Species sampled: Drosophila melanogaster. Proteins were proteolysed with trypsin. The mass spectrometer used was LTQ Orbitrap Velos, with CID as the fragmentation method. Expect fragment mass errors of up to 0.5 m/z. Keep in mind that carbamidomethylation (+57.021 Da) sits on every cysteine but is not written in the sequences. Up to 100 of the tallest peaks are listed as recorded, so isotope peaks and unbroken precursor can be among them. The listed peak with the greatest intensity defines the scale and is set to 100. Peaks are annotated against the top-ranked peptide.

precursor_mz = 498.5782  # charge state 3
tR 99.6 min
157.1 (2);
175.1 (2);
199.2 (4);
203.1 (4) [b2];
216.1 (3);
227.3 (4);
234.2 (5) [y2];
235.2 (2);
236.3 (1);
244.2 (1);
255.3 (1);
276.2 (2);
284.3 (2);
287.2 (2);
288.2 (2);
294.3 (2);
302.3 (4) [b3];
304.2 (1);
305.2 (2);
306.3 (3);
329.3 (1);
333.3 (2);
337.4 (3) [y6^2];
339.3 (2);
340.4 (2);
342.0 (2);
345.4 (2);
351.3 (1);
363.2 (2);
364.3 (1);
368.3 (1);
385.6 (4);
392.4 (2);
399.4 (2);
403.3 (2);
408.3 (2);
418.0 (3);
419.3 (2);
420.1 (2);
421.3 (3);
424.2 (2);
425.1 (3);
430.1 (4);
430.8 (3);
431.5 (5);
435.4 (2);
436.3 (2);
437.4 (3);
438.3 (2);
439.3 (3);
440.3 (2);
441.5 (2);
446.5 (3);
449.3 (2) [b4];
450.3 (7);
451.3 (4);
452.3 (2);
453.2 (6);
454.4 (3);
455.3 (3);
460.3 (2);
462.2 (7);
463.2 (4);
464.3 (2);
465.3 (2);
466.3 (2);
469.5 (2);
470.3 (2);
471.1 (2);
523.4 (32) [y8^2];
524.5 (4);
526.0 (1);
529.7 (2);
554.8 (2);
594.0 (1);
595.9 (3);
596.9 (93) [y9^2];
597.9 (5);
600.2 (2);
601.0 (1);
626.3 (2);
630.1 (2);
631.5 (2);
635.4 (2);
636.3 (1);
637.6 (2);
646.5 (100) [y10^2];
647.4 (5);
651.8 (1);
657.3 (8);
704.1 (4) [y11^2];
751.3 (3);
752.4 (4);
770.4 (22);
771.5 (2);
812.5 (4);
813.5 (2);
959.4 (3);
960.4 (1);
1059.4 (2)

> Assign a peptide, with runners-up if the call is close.
SDVFWWARPDSK
Assignment confidence: 99%
Could also be: none

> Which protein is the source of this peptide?
S-adenosylmethionine synthase (Sams, P40320), residues 181 to 192; number of other genes with the same peptide: 2.

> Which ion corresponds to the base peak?
m/z 646.5: y10^2, the last 10 residues (VFWWARPDSK), charge 2+.